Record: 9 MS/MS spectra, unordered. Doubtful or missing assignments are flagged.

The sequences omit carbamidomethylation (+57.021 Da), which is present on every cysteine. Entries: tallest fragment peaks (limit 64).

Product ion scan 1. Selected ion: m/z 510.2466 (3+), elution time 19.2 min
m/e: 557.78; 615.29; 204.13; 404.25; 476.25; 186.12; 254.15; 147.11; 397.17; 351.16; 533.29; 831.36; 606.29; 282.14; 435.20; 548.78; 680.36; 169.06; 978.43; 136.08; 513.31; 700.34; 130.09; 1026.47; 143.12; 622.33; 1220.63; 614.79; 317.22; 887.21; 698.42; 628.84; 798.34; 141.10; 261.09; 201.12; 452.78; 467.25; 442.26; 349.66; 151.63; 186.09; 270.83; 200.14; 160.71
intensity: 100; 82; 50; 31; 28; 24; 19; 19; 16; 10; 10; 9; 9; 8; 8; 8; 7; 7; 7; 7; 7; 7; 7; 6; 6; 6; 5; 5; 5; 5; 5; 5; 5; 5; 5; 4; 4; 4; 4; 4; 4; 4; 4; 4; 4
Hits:
1. EGLDYRDFESLGK - 99%
Fragment assignments: 147.11: y1, 204.13: y2, 317.22: y3, 404.25: y4, 533.29: y5, 680.36: y6, 476.25: y8(2+), 557.78: y9(2+), 615.29: y10(2+), 700.34: y12(2+), 130.09: y1-NH3, 186.12: y2-H2O, 467.25: y8-H2O(2+), 548.78: y9-H2O(2+), 606.29: y10-H2O(2+), 169.06: b2-H2O, 282.14: b3-H2O, 397.17: b4-H2O, 831.36: b7-H2O, 978.43: b8-H2O, 201.12: int(SL), 435.20: int(DYR), 136.08: imm Y

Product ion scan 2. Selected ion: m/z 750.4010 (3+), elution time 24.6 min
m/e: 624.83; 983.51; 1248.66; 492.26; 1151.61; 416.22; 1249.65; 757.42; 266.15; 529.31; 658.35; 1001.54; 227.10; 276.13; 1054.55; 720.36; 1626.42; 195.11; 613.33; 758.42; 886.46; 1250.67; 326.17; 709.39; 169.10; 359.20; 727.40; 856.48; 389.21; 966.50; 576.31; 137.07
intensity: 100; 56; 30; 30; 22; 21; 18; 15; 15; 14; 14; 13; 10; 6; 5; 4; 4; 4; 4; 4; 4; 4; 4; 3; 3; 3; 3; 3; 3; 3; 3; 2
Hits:
1. LGLNSQLFQPPAPEVELGPSR - 99%
Fragment assignments: 359.20: y3, 416.22: y4, 529.31: y5, 658.35: y6, 757.42: y7, 886.46: y8, 983.51: y9, 492.26: y9(2+), 1054.55: y10, 1151.61: y11, 576.31: y11(2+), 1248.66: y12, 624.83: y12(2+), 613.33: b6, 1001.54: b9, 966.50: y9-NH3, 709.39: b7-NH3, 1249.65: b12-NH3, 169.10: int(PA), 195.11: int(PP), 227.10: int(PE), 266.15: int(PPA), 276.13: int(FQ), 326.17: int(PEV)

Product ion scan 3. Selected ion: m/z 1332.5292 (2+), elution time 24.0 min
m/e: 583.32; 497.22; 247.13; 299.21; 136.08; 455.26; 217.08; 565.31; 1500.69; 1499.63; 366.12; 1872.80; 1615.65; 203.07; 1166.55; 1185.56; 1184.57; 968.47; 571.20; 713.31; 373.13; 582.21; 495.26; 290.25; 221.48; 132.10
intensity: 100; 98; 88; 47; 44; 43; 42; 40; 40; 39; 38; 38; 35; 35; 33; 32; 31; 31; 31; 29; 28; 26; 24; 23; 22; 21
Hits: no reliable match

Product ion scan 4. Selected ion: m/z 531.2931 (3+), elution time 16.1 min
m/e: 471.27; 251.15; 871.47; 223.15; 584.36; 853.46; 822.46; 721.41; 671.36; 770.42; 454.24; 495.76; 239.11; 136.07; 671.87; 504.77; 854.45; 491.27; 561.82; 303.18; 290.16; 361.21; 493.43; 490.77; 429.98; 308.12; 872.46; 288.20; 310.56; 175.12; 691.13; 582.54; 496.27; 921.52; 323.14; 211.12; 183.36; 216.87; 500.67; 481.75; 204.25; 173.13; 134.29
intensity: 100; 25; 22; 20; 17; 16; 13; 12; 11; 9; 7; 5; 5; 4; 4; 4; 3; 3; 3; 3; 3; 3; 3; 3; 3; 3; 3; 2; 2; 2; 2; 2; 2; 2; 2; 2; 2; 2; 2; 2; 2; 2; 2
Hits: unidentified

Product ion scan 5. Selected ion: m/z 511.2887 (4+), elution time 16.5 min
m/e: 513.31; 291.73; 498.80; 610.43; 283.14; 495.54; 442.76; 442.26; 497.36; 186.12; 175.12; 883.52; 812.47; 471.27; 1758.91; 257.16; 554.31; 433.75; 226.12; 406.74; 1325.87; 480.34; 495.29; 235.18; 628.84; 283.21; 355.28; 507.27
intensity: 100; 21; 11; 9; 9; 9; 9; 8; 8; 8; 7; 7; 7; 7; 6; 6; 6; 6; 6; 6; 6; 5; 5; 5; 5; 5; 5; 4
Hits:
1. KRLVLCM[+15.9949]ELANGKPQIR - 90%
Fragment assignments: 175.12: y1, 513.31: y4, 257.16: y4(2+), 812.47: y7, 406.74: y7(2+), 883.52: y8, 442.26: y8(2+), 498.80: y9(2+), 497.36: b4, 610.43: b5, 433.75: y8-NH3(2+), 554.31: y10-H2O(2+), 480.34: b4-NH3, 495.29: p-CH4SO(4+), 186.12: int(GK), 226.12: int(PQ), 442.76: y8(2+)+i, 495.54: p-CH4SO(4+)+i

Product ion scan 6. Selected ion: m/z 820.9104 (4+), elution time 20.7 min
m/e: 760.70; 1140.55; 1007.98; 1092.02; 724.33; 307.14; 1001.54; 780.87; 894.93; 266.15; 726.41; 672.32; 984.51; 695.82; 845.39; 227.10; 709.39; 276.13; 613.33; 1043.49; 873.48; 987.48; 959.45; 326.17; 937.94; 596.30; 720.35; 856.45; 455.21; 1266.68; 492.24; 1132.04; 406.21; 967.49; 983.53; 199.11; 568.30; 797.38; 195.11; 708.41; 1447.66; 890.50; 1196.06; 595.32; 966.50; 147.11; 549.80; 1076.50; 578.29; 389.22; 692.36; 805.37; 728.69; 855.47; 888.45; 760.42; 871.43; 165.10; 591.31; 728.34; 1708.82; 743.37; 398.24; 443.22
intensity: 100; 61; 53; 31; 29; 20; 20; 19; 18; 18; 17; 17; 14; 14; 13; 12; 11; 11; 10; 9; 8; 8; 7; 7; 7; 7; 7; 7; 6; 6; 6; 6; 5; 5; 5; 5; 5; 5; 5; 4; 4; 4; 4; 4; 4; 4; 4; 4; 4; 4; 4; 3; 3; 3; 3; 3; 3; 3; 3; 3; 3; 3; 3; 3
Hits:
1. LGLNSQLFQPPAPEVELGPSRGQESNEVCK - 99%
Fragment assignments: 147.11: y1, 307.14: y2, 406.21: y3, 695.82: y12(2+), 1447.66: y13, 724.33: y13(2+), 780.87: y14(2+), 845.39: y15(2+), 894.93: y16(2+), 959.45: y17(2+), 1007.98: y18(2+), 672.32: y18(3+), 1043.49: y19(2+), 1092.02: y20(2+), 1140.55: y21(2+), 760.70: y21(3+), 398.24: b4, 613.33: b6, 726.41: b7, 873.48: b8, 1001.54: b9, 1266.68: b12, 1132.04: y21-NH3(2+), 1196.06: y22-NH3(2+), 595.32: b6-H2O, 596.30: b6-NH3, 708.41: b7-H2O, 709.39: b7-NH3, 855.47: b8-H2O, 856.45: b8-NH3, 983.53: b9-H2O, 984.51: b9-NH3, 195.11: int(PP), 199.11: int(PE-CO), 227.10: int(PE), 266.15: int(PPA), 276.13: int(FQ), 326.17: int(PEV), 389.22: int(QLF), 443.22: int(LNSQ), 455.21: int(PEVE), 492.24: int(PPAPE), 568.30: int(PEVEL), 591.31: int(PPAPEV)

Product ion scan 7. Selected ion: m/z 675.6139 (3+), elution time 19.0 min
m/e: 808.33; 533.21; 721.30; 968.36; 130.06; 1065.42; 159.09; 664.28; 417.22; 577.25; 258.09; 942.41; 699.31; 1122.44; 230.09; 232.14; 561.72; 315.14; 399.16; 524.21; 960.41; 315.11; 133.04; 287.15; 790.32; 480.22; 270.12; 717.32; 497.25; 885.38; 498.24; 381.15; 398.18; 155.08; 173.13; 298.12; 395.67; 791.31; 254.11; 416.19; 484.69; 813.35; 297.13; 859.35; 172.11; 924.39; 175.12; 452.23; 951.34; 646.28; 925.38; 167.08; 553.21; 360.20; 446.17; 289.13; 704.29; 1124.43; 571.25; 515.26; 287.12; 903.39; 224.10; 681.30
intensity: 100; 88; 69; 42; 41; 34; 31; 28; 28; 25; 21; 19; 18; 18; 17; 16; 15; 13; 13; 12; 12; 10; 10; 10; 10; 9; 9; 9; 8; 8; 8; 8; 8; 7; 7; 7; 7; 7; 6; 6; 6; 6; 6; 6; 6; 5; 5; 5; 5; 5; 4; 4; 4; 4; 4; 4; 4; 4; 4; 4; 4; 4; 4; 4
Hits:
1. QWTVSDWGPCSGSCGQGR - 99%
Fragment assignments: 175.12: y1, 232.14: y2, 360.20: y3, 417.22: y4, 577.25: y5, 289.13: y5(2+), 664.28: y6, 721.30: y7, 808.33: y8, 968.36: y9, 484.69: y9(2+), 1065.42: y10, 533.21: y10(2+), 1122.44: y11, 561.72: y11(2+), 315.14: b2, 416.19: b3, 515.26: b4, 717.32: b6, 903.39: b7, 960.41: b8, 790.32: y8-H2O, 791.31: y8-NH3, 395.67: y8-H2O(2+), 951.34: y9-NH3, 524.21: y10-H2O(2+), 553.21: y11-NH3(2+), 297.13: b2-H2O, 298.12: b2-NH3, 398.18: b3-H2O, 399.16: b3-NH3, 497.25: b4-H2O, 498.24: b4-NH3, 699.31: b6-H2O, 885.38: b7-H2O, 942.41: b8-H2O, 287.15: a2, 155.08: int(GP), 230.09: int(PC-CO), 258.09: int(PC), 315.11: int(GPC), 446.17: int(SDWG), 133.04: imm C(cam), 159.09: imm W

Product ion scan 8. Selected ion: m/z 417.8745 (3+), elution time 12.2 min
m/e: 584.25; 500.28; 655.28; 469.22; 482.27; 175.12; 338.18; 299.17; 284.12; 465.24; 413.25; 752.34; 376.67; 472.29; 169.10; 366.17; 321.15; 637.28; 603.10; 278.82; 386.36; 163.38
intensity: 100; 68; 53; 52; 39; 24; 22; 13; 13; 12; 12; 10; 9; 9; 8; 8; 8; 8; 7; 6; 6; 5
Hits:
1. KQGVSPADMYR - 99%
Fragment assignments: 175.12: y1, 338.18: y2, 469.22: y3, 584.25: y4, 655.28: y5, 752.34: y6, 376.67: y6(2+), 413.25: b4, 500.28: b5, 299.17: b6(2+), 321.15: y2-NH3, 637.28: y5-H2O, 482.27: b5-H2O, 472.29: a5, 169.10: int(PA), 284.12: int(PAD)

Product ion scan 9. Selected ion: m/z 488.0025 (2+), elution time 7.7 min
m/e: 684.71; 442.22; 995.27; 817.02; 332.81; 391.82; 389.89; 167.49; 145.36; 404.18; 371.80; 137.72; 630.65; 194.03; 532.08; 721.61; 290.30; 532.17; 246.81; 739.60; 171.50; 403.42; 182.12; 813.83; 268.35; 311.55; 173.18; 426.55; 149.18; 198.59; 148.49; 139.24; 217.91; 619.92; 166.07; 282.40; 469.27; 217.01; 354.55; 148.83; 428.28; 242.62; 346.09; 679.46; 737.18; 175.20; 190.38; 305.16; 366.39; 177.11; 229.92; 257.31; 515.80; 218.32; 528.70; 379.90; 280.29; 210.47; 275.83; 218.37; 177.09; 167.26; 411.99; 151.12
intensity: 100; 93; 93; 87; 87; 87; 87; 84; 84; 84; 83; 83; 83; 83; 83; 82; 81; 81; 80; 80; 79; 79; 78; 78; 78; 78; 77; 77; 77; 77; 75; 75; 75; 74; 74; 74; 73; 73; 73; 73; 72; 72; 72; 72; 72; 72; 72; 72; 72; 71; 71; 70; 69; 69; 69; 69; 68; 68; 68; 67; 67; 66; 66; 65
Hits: not identified

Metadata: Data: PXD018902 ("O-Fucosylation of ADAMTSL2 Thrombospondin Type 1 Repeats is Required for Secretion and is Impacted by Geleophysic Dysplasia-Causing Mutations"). Organism of origin: Mus musculus. The study maps glycan modifications on the thrombospondin type 1 repeats of ADAMTSL2, including O-fucosylation, glucose-fucose elongation, C-mannosylation and N-glycosylation. Recombinant mouse ADAMTSL2 (wild type or the geleophysic dysplasia mutant S641L) was expressed in HEK293T cells, purified and digested with trypsin or chymotrypsin for glycopeptide mass spectrometry. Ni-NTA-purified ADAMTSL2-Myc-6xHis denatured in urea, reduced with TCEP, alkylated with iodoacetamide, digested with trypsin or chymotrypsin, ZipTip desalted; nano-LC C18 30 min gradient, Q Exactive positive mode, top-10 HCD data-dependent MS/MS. Conditions of this sample: strain: HEK293T (expression host); material: purified recombinant ADAMTSL2-Myc-6xHis protein. Enzyme used for proteolysis: trypsin. Acquisition: HCD on Q Exactive.